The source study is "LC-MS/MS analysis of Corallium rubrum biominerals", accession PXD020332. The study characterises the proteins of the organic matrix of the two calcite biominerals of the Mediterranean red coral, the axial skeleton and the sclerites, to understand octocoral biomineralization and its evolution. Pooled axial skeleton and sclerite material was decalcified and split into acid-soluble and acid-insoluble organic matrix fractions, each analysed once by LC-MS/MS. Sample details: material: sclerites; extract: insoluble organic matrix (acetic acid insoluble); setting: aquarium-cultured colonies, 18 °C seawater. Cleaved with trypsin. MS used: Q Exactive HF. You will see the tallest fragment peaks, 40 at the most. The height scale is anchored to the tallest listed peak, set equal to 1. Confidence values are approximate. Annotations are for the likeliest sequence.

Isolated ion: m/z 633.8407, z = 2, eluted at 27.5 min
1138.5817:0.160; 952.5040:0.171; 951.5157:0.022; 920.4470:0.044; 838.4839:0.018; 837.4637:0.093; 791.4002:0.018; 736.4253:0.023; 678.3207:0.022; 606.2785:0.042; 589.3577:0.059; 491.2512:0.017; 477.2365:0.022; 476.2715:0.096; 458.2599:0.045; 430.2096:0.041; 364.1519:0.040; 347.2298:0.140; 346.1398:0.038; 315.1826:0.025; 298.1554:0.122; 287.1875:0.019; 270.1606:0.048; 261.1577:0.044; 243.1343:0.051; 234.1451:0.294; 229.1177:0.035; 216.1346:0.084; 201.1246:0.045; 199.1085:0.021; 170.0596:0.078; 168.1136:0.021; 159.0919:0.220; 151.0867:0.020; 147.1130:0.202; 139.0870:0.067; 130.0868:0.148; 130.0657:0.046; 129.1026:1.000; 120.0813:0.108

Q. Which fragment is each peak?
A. 147.11: y_1 +K, 234.15: y_2 +S, 347.23: y_3 +L, 476.27: y_4 +E, 589.36: y_5 +I, 736.43: y_6 +F, 837.46: y_7 +T, 952.50: y_8 +N(+0.98), 1138.58: y_9 +W, 315.18: b_2 +KW, 430.21: b_3 +N(+0.98), 678.32: b_5 +TF, 920.45: b_7 +IE, 129.10: y_1-H2O, 130.09: y_1-NH3, 216.13: y_2-H2O, 458.26: y_4-H2O, 298.16: b_2-NH3, 287.19: a_2, 201.12: internal LS, 243.13: internal IE, 261.16: internal FI, 346.14: internal N(+0.98)TF-H2O, 364.15: internal N(+0.98)TF, 477.24: internal N(+0.98)TFI, 491.25: internal TFIE, 120.08: immonium F, 159.09: immonium W

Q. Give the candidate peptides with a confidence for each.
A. KWN(+0.98)TFIELSK, 99%

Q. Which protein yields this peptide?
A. Scleritin (I1VRM5), residues 57 to 66.

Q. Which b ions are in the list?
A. b2, b3, b5 and b7.

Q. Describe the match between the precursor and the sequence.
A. Calculated m/z: 633.8401; error: +1.0 ppm.